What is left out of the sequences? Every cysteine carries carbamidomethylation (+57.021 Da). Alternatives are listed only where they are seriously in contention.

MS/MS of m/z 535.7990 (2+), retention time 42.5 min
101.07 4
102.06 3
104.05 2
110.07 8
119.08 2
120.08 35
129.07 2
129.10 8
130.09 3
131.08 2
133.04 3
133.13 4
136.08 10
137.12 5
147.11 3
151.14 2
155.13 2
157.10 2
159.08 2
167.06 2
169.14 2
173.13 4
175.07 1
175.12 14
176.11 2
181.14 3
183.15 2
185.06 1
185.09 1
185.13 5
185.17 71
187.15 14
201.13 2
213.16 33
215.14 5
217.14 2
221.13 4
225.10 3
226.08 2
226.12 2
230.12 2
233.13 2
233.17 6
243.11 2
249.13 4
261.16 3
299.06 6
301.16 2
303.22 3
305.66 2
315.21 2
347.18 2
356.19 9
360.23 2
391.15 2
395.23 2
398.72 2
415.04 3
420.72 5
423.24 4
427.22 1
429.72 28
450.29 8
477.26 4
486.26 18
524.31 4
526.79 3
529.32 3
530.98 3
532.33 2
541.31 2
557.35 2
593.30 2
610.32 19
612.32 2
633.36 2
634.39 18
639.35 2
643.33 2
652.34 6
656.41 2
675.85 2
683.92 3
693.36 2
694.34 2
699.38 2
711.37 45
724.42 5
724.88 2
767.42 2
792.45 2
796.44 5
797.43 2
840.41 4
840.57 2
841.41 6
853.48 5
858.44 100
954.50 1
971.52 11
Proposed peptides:
  VLFTCFKR: confident, 99%
Modified residues: only the fixed ones
Chemical formula: C50H79N13O11S
Mass error: +8.6 ppm
Matched intensity: 66%
Order not fixed by the main ion series: none
Assignments:
y1	175.12
y2	303.22
y3	450.29
y4	610.32
y4²⁺	305.66
y5	711.37
y5²⁺	356.19
y6	858.44
y6²⁺	429.72
y7	971.52
y7²⁺	486.26
b2	213.16
b3	360.23
y5-H2O	693.36
y5-NH3	694.34
y5-H2O²⁺	347.18
y6-NH3	841.41
y6-H2O²⁺	420.72
y7-NH3	954.50
y7-H2O²⁺	477.26
a2	185.17
precursor-H2O²⁺	526.79
int FT-CO	221.13
int LF-CO	233.17
int FT	249.13
int LF	261.16
immonium F	120.08
immonium C(cam)	133.04

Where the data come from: The analysed material came from Homo sapiens. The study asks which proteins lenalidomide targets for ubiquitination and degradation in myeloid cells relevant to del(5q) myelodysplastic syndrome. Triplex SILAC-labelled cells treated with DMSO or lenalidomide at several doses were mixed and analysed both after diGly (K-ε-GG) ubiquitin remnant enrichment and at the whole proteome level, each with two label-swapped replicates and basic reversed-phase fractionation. Sample conditions: extract: whole proteome; method: triplex SILAC (light/medium/heavy), basic reversed-phase fractionation, Q Exactive; silac mix: light lenalidomide 1 uM, medium lenalidomide 10 uM, heavy DMSO; fraction: 03. Peptides were produced with trypsin as the protease. Peptides were fragmented with HCD.